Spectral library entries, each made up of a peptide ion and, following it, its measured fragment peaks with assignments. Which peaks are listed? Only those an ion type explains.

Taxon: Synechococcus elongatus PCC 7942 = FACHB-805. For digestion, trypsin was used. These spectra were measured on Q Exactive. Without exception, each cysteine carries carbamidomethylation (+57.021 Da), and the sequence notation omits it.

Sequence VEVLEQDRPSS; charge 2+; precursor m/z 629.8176
102.055 12 Imm-E
185.092 5 int(PS)
185.165 17 int(VL-CO)
201.123 56 a2
211.107 3 b2-H2O
213.159 9 int(VL)
215.139 5 int(LE-CO)
229.118 100 b2
243.133 5 int(LE)
290.134 7 y3
328.186 22 b3
342.202 3 int(EVL)
446.235 18 y4
529.235 4 int(EQDR)
561.261 9 y5
672.294 4 y6-NH3
689.321 20 y6
800.353 6 y7-H2O
818.363 44 y7
931.446 35 y8
1030.515 32 y9
1159.555 5 y10
Chance of being right: 0.99

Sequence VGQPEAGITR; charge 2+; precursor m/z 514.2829
101.071 72 Imm-Q
102.055 4 Imm-E
112.087 2 Imm-R-NH3
129.066 3 int(AG)
129.102 23 a2
157.097 16 b2
158.092 5 y1-NH3
175.119 17 y1
186.087 7 int(GQ)
199.108 7 int(PE-CO)
209.092 5 int(PE-H2O)
227.102 11 int(PE)
257.161 5 a3
259.140 5 y2-NH3
276.166 7 y2
285.155 11 b3
298.139 5 int(PEA)
355.161 4 int(QPE)
372.206 15 y7^2
389.251 2 y3
427.230 17 y8-H2O^2
446.272 14 y4
517.309 33 y5
628.341 3 y6-H2O
646.351 16 y6
726.373 3 y7-NH3
743.404 100 y7
911.457 4 y9-NH3
928.484 8 y9
Chance of being right: 0.99

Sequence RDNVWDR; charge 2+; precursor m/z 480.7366
112.087 22 Imm-R-NH3
157.108 9 y1-H2O
158.092 18 y1-NH3
159.092 38 Imm-W
175.119 100 y1
230.077 3 int(DN)
255.109 12 b2-NH3
272.135 14 b2
273.119 9 y2-NH3
290.146 4 y2
369.152 7 b3-NH3
386.178 10 b3
457.252 18 a4
459.198 5 y3-NH3
468.220 7 b4-NH3
472.223 37 p-NH3^2
476.225 5 y3
485.246 18 b4
643.331 9 a5
671.327 11 b5
689.336 15 y5
769.324 11 b6-NH3
786.352 27 b6
804.365 19 y6
Chance of being right: 0.99

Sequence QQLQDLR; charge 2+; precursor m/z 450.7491
101.071 15 a1
112.087 4 Imm-R-NH3
158.092 8 y1-NH3
175.119 33 y1
239.114 18 b2-H2O
240.098 23 b2-NH3
242.149 3 int(QL)
257.124 4 b2
271.176 5 y2-NH3
288.203 100 y2
352.198 7 b3-H2O
353.181 3 b3-NH3
357.176 3 int(LQD)
403.229 17 y3
441.743 6 p-H2O^2
480.256 3 b4-H2O
514.261 11 y4-NH3
531.288 18 y4
595.283 14 b5-H2O
644.372 25 y5
772.426 3 y6
Chance of being right: 0.99

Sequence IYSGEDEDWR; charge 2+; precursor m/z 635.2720
102.055 2 Imm-E
112.087 1 Imm-R-NH3
136.076 100 Imm-Y
145.061 2 int(SG)
158.092 2 y1-NH3
159.076 3 int(GE-CO)
159.091 3 Imm-W
175.119 10 y1
187.071 3 int(GE)
217.082 2 int(ED-CO)
223.108 3 int(YS-CO)
245.077 2 int(ED)
249.160 30 a2
251.102 4 int(YS)
274.103 2 int(SGE)
277.154 7 b2
344.171 3 y2-NH3
360.103 1 int(DED)
361.198 41 y2
476.226 2 y3
605.268 4 y4
720.294 4 y5
849.335 1 y6
906.357 7 y7
975.377 1 y8-H2O
993.389 27 y8
1138.439 1 y9-H2O
1156.455 6 y9
Chance of being right: 0.99

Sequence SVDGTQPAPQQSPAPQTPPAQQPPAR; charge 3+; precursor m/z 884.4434
101.071 11 Imm-Q
159.113 15 a2
169.097 10 b2-H2O
175.119 7 y1
187.108 11 b2
198.124 9 int(QP-CO)
212.103 5 int(TQ-H2O)
226.118 64 int(QP)
230.113 6 int(TQ)
256.093 13 int(DGT-H2O)
266.149 6 int(PAP)
274.103 7 int(DGT)
297.155 8 int(QPA)
302.134 6 b3
309.155 6 int(TQP-H2O)
326.182 4 y3-NH3
327.166 29 int(TQP)
354.177 20 int(PQQ)
394.208 13 int(QPAP)
402.162 4 int(DGTQ)
423.233 8 y4-NH3
432.738 15 y8^2
440.261 42 y4
441.209 17 int(PQQS)
442.189 6 b5-H2O
481.264 81 y9^2
522.266 15 int(PAPQQ)
522.780 5 y10-H2O^2
568.319 8 y5
570.251 13 b6-H2O
588.259 5 b6
609.298 29 int(PAPQQS)
644.345 10 y12^2
696.378 6 y6
738.342 6 b8-H2O
756.351 6 b8
767.417 7 y7
864.467 31 y8
944.494 6 y9-NH3
948.482 4 y18^2
961.520 100 y9
1062.569 19 y10
1270.656 4 y12-NH3
1287.678 25 y12
1455.772 12 y14
1542.793 5 y15
Chance of being right: 0.99